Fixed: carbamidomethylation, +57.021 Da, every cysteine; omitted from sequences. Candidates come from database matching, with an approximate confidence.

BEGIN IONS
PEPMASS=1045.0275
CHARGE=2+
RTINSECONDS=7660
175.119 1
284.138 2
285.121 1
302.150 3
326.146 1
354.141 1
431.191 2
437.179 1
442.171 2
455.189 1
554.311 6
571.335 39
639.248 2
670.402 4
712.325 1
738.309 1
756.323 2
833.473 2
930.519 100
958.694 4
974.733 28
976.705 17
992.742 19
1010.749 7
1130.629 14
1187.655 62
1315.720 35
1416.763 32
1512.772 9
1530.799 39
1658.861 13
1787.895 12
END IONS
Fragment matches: 175.119 y1; 284.138 b2-18; 302.150 b2; 431.191 b3; 554.311 y4-17; 571.335 y4; 670.402 y5; 756.323 b6-18; 833.473 y6; 930.519 y7; 1130.629 y9; 1187.655 y10; 1315.720 y11; 1416.763 y12; 1530.799 y13; 1658.861 y14; 1787.895 y15
Sequence: VW(+15.99)EQNTQGSIPYVPWLR
P(correct): 0.75
Not ruled out: none of these, 0.25
Neutral mass: 2088.040 Da

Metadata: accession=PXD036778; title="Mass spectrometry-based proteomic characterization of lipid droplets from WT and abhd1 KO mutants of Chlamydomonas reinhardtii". The material is from Chlamydomonas reinhardtii. Sample details: material: isolated lipid droplets; treatment: nitrogen starvation; genotype: abhd1-1 knockout. Proteins were digested with trypsin. Analysis was carried out on Q Exactive HF.